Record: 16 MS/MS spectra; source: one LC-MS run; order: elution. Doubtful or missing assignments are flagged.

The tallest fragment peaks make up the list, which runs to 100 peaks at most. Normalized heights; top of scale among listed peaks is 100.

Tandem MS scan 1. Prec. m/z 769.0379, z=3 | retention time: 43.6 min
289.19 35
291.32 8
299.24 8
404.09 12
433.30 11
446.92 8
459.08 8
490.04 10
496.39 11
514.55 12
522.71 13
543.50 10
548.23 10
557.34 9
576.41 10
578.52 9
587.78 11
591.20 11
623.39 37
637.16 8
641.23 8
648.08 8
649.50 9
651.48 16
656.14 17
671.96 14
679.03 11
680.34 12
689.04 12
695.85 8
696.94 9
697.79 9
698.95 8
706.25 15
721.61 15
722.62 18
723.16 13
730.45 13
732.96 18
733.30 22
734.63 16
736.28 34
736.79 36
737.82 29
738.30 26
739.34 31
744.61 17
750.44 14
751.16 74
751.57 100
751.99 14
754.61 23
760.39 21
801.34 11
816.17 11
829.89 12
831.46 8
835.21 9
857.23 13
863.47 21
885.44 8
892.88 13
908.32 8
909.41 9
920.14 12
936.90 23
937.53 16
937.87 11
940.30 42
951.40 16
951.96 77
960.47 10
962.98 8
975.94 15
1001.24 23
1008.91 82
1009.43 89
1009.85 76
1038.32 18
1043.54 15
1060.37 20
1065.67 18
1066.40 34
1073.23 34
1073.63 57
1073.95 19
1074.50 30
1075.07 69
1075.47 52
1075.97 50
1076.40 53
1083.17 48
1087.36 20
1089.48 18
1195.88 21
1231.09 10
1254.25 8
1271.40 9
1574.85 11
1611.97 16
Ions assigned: nothing assigned
Proposed sequence: not identified

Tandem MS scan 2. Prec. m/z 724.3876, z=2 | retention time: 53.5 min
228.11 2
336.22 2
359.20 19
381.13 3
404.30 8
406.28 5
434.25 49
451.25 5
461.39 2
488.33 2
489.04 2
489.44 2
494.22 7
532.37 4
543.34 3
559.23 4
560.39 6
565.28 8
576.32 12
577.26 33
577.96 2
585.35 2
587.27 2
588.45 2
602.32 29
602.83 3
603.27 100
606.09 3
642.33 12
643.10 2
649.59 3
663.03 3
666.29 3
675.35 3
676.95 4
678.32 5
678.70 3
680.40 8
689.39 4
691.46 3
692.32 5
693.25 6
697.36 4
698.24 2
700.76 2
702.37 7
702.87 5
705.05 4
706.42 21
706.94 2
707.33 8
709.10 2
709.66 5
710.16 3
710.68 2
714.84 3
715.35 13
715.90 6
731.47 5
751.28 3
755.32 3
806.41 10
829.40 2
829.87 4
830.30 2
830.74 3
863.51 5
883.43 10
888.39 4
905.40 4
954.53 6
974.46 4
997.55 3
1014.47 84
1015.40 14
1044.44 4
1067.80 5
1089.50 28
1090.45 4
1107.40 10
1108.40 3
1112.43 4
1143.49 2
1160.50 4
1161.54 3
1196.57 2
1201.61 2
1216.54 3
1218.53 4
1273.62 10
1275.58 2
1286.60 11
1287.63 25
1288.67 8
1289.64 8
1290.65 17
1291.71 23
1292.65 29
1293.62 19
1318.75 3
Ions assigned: y3+ = 359.20 | y7+ = 731.47 | y10+ = 1014.47 | b1+ = 434.25 | b7+ = 974.46 | b8+ = 1089.50 | b9+ = 1160.50 | b10+ = 1273.62 | y10-NH3+ = 997.55 | a1+ = 406.28 | a3+ = 560.39 | a4+ = 689.39 | p-H2O++ = 715.35 | y10+ M+1 = 1015.40 | b8+ M+1 = 1090.45 | b9+ M+1 = 1161.54
Proposed sequence: (+304.21)-EPGESAVDAIR
Confidence: 0.55

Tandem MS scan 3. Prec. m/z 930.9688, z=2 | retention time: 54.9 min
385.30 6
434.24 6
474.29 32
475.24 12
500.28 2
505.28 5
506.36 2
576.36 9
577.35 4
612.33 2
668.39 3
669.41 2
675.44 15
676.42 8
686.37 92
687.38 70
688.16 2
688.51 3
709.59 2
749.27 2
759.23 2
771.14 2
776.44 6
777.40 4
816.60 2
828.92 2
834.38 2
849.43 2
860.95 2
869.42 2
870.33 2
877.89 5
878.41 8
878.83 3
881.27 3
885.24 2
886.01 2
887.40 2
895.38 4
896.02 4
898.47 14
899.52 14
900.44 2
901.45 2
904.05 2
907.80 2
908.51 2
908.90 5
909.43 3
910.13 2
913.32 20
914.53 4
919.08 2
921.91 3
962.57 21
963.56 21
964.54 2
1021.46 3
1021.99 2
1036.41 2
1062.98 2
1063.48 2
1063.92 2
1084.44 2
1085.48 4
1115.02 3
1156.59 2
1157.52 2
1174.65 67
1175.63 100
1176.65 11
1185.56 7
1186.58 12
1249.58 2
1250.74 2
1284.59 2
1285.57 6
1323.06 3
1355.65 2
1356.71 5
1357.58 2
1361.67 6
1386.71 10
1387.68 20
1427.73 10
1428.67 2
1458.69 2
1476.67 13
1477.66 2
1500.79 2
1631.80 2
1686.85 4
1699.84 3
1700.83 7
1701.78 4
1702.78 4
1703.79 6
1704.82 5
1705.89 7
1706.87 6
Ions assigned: nothing assigned
Proposed sequence: unidentified

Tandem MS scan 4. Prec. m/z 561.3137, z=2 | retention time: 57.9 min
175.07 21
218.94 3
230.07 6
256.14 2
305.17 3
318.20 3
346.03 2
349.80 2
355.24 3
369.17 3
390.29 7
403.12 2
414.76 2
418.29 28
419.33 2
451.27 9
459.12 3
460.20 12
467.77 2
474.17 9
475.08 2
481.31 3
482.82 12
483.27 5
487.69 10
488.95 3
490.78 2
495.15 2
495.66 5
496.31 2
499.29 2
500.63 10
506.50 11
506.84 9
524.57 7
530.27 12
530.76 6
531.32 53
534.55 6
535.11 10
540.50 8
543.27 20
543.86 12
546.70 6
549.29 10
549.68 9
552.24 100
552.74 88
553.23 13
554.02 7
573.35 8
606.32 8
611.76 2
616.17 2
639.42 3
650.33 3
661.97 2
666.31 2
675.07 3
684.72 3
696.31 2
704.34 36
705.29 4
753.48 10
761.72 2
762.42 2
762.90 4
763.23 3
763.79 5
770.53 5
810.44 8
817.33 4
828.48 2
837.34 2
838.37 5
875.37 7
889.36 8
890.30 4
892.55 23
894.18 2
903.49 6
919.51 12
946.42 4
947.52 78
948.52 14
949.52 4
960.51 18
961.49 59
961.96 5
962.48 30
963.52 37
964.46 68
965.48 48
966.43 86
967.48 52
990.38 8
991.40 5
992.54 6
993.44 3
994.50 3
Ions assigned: y1+ = 175.07 | y3+ = 369.17 | y5+ = 573.35 | y6+ = 704.34 | b1+ = 418.29 | b2+ = 549.29 | b3+ = 606.32 | b4+ = 753.48 | b5+ = 810.44 | b6+ = 947.52 | y4-NH3+ = 499.29 | b2-H2O+ = 531.32 | a1+ = 390.29 | a6+ = 919.51 | p-H2O++ = 552.24 | b1+ M+1 = 419.33 | y6+ M+1 = 705.29 | b6+ M+1 = 948.52
Proposed sequence: (+304.21)-LMGFGHR
Confidence: 0.55

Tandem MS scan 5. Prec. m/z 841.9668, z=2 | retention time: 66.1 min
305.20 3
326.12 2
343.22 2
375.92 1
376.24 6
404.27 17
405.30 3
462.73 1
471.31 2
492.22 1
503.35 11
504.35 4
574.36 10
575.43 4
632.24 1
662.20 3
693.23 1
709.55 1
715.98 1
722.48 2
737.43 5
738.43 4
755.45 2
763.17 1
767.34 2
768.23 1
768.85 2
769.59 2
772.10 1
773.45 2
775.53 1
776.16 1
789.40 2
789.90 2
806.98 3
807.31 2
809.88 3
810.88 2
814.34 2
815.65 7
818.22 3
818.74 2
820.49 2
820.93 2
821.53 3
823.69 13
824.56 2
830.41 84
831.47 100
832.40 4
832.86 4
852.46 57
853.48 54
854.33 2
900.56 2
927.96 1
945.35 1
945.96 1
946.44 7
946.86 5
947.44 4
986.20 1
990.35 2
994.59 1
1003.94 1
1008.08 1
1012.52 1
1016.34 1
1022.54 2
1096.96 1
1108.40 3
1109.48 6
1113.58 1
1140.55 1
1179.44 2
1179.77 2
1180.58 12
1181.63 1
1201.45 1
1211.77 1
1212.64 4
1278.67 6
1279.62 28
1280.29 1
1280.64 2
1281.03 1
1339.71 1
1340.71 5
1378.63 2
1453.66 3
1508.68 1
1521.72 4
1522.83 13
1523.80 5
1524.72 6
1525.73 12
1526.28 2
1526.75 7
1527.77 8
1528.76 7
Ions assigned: nothing assigned
Proposed sequence: unknown

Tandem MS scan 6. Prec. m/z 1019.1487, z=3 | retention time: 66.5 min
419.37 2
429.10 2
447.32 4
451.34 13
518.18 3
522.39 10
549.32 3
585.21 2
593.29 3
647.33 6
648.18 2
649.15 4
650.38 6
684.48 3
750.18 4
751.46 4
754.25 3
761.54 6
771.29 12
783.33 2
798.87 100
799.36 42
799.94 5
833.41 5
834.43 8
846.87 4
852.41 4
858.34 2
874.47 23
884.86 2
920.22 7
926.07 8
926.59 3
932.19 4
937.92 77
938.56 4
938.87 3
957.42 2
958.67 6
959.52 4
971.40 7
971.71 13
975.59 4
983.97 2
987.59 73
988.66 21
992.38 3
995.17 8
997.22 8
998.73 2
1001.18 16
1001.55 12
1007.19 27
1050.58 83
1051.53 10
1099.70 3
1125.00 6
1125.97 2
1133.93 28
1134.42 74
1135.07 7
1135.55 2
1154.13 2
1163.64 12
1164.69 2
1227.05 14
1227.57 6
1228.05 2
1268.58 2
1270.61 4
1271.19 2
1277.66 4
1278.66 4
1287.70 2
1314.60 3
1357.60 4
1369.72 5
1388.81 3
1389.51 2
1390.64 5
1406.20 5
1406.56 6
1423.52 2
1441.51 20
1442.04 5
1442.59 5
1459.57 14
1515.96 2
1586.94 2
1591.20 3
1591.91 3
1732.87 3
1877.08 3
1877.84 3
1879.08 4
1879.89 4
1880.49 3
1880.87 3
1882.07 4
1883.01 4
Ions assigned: y8+ = 783.33 | y16++ = 798.87 | y17++ = 834.43 | y24++ = 1134.42 | y25++ = 1227.05 | y28++ = 1357.60 | y29++ = 1406.20 | y29+++ = 937.92 | y30+++ = 971.71 | b4+ = 429.10 | b15+ = 1459.57 | b30++ = 1441.51 | b6-H2O+ = 585.21 | b7-H2O+ = 771.29
Proposed sequence: (+42.01)-TTPSSSWPGTDGATAPPPGC(+57.02)PAHGLGPNGLR
Confidence: 0.90
Monoisotopic mass: 3054.4254 Da
Precursor mass error: -0.4 ppm

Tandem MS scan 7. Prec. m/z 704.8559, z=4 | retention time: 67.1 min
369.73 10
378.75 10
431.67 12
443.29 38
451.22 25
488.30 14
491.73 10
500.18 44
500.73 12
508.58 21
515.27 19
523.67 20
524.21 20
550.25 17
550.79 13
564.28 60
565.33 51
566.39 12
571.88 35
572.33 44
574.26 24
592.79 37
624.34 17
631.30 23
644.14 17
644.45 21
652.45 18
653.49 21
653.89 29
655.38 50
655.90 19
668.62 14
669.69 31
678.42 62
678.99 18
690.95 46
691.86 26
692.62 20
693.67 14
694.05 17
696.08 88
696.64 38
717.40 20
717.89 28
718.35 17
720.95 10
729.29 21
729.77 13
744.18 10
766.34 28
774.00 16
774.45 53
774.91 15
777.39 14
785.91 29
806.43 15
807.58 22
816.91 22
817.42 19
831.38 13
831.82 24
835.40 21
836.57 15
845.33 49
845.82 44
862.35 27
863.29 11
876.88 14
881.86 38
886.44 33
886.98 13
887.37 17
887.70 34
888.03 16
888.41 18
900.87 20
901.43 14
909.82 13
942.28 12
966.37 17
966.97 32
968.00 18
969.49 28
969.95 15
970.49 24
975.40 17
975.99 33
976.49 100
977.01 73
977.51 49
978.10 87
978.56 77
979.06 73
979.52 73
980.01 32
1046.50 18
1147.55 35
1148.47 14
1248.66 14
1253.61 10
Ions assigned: nothing assigned
Proposed sequence: not identified

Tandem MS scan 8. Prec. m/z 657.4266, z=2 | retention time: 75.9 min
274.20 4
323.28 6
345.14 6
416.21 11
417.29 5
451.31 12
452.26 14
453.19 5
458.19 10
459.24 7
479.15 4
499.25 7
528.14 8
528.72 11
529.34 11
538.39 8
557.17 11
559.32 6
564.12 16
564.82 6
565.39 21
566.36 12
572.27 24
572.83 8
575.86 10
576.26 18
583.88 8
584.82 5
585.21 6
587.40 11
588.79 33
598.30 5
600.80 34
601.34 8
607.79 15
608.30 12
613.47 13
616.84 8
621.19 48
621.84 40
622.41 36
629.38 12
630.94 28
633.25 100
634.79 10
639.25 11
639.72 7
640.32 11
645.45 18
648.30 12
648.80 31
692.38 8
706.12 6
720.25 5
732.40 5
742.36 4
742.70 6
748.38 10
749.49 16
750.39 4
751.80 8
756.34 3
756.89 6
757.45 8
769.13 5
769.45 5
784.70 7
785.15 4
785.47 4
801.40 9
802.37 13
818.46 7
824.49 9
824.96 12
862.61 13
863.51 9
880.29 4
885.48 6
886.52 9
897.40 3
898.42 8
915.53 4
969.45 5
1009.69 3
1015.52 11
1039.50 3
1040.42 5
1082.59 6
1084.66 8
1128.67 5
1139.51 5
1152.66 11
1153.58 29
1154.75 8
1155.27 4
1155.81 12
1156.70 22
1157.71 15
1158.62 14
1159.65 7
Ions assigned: nothing assigned
Proposed sequence: none found

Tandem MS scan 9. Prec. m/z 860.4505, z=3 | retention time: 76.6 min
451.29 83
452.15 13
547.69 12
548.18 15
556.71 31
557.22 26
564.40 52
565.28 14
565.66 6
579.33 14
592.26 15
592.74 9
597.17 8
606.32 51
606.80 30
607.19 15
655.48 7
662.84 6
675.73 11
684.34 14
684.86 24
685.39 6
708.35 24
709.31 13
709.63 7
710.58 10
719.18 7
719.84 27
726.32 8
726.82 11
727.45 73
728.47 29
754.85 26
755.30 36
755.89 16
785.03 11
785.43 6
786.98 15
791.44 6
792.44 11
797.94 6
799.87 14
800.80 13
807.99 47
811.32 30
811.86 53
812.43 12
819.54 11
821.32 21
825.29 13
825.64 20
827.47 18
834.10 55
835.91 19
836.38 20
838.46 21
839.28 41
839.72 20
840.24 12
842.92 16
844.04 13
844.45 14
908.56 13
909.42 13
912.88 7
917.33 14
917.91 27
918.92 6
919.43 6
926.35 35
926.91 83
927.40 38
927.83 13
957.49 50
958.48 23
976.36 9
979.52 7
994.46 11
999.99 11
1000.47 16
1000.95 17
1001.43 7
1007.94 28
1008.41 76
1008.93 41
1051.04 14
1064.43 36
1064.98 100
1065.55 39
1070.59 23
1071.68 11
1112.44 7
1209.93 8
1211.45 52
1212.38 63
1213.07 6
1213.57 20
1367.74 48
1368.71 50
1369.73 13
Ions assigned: nothing assigned
Proposed sequence: unknown

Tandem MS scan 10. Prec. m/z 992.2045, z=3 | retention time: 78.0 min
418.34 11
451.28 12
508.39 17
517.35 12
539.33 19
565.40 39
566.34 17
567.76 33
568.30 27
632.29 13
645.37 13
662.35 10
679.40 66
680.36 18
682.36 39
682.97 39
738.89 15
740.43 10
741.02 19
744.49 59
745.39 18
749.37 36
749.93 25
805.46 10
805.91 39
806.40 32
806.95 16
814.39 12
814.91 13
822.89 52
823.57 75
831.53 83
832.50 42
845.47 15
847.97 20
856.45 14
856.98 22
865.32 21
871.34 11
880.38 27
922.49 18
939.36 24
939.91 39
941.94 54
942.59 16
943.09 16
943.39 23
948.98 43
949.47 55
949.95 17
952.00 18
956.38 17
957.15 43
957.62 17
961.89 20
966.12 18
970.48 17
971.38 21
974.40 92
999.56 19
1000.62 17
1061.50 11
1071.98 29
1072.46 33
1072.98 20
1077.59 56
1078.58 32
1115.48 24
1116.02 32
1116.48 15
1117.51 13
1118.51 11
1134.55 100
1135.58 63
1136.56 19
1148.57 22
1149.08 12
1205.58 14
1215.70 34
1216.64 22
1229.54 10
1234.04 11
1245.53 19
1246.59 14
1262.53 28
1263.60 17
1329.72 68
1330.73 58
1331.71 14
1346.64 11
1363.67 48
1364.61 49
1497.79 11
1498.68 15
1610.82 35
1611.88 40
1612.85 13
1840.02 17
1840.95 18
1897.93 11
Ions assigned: nothing assigned
Proposed sequence: unidentified

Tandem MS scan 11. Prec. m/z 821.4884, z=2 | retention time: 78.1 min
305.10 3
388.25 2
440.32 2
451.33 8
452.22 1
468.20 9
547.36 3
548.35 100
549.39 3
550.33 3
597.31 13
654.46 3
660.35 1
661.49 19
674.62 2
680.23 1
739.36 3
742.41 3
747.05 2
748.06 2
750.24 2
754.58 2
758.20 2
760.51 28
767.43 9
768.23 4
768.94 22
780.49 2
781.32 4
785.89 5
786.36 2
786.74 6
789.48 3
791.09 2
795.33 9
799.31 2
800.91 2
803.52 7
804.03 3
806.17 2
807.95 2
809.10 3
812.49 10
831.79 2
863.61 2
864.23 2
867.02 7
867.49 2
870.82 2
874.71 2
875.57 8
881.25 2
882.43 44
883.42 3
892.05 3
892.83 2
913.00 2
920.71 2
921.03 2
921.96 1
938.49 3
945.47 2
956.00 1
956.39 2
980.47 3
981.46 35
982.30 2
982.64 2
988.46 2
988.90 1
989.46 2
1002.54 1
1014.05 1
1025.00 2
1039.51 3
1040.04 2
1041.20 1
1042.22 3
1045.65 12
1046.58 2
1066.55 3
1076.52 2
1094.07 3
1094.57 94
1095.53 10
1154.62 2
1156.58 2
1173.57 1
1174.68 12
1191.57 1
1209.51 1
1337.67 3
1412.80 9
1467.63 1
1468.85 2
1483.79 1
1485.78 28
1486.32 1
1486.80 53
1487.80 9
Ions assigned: nothing assigned
Proposed sequence: no peptide assigned

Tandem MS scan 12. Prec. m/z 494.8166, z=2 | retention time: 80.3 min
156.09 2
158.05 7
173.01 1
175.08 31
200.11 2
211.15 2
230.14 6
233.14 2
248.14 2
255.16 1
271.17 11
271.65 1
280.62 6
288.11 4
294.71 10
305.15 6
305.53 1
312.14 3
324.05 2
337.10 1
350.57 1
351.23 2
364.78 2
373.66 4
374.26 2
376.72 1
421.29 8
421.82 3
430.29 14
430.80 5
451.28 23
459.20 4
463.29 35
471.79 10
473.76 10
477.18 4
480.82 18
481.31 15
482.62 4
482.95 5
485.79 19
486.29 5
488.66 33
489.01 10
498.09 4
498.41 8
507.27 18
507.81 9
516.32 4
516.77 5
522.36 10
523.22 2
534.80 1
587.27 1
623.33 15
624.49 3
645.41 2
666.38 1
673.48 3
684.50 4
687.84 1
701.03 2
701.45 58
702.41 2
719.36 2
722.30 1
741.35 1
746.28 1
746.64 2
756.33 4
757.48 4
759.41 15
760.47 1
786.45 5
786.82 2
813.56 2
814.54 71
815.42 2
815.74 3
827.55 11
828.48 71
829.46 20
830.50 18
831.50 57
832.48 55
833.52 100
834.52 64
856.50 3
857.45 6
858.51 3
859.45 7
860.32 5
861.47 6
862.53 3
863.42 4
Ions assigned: nothing assigned
Proposed sequence: none found

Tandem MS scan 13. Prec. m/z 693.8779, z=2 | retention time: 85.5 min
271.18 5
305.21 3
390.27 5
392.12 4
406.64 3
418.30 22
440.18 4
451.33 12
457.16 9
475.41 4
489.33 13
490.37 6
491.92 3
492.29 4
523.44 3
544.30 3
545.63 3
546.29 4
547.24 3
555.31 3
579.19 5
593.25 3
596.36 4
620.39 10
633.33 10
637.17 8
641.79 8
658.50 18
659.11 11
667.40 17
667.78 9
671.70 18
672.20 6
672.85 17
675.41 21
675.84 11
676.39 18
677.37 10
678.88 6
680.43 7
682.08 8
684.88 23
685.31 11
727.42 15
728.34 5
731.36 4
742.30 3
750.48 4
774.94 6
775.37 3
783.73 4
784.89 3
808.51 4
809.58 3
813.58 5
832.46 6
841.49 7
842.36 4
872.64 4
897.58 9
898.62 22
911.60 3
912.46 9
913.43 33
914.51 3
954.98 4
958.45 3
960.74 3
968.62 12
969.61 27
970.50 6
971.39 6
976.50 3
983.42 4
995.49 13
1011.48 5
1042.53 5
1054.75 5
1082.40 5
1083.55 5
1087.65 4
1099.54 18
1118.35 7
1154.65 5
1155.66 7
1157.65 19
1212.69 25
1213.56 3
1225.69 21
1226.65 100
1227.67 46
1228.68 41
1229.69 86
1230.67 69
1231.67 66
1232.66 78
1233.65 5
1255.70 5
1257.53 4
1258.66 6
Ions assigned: y5+ = 731.36 | y6+ = 832.46 | y7+ = 995.49 | b2+ = 555.31 | b4+ = 727.42 | b5+ = 913.43 | b6+ = 1099.54 | b7+ = 1212.69 | y2-NH3+ = 271.18 | y3-NH3+ = 457.16 | y7-H2O++ = 489.33 | p-H2O++ = 684.88 | b4+ M+1 = 728.34 | b5+ M+1 = 914.51 | b7+ M+1 = 1213.56
Proposed sequence: (+304.21)-SYTAWWLR
Confidence: 0.90
Monoisotopic mass: 1385.7417 Da
Precursor mass error: -0.3 ppm

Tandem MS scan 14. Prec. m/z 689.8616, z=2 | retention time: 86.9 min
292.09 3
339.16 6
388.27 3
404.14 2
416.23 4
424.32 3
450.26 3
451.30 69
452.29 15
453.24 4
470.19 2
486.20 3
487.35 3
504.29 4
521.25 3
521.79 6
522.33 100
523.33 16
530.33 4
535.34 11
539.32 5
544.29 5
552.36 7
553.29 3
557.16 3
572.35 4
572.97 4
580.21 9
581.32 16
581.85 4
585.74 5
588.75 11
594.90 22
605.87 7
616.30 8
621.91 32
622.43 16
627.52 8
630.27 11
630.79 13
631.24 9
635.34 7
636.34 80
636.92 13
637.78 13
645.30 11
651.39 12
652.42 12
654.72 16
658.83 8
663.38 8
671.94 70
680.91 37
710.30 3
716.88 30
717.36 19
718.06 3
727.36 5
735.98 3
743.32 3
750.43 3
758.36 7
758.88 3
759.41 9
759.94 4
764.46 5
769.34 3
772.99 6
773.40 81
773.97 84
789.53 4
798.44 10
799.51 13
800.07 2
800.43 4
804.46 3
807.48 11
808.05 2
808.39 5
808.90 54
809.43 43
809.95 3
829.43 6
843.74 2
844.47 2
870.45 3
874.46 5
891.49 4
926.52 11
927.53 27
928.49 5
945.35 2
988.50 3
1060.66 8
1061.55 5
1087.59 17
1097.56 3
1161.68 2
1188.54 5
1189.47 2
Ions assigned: nothing assigned
Proposed sequence: not identified

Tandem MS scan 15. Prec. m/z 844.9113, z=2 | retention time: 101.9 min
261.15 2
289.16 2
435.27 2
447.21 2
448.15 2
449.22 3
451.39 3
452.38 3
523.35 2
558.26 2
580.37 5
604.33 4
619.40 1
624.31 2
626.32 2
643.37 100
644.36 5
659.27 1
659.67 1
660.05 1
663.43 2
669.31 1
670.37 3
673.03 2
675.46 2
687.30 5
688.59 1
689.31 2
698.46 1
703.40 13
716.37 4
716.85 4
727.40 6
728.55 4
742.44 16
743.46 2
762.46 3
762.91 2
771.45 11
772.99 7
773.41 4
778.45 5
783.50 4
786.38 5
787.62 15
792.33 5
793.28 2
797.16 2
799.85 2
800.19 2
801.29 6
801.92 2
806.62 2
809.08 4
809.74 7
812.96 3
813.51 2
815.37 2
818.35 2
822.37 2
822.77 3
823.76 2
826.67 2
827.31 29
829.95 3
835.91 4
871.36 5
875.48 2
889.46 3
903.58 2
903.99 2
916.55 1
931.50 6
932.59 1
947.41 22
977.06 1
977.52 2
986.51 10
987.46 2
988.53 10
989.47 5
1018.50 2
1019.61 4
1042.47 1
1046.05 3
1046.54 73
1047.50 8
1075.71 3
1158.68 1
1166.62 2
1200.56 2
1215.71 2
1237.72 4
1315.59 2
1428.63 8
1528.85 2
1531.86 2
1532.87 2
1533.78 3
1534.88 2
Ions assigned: nothing assigned
Proposed sequence: unassigned

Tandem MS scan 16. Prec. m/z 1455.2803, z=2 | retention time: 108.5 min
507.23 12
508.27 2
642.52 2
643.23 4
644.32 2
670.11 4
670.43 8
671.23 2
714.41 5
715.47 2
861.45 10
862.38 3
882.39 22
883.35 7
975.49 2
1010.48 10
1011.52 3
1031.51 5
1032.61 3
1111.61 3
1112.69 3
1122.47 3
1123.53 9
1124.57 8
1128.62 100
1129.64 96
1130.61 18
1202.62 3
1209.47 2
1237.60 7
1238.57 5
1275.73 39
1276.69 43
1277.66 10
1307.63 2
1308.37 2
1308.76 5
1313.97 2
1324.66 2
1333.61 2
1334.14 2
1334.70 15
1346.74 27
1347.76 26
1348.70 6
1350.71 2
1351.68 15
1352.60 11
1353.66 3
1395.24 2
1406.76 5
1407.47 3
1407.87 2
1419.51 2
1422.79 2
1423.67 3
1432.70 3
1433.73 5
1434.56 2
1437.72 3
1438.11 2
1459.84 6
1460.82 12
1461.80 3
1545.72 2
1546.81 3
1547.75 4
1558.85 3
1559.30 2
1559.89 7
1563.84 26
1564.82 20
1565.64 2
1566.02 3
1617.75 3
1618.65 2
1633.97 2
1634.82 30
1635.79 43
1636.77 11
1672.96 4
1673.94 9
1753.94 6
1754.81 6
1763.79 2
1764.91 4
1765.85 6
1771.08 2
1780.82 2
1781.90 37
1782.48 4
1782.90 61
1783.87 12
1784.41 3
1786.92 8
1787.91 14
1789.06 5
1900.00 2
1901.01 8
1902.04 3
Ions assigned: nothing assigned
Proposed sequence: no peptide assigned

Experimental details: The sample material stems from Streptomyces formicae. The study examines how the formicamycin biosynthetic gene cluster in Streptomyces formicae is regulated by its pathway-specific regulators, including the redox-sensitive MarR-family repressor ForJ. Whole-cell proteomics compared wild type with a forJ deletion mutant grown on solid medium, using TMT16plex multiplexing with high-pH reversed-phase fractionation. Experimental condition: material: whole-cell biomass; medium: SFM agar; time: 5 days growth. Enzyme used for proteolysis: trypsin. Note that the data were acquired on Orbitrap Eclipse with CID fragmentation. Fragment masses are of low resolution, good to about 0.5 m/z.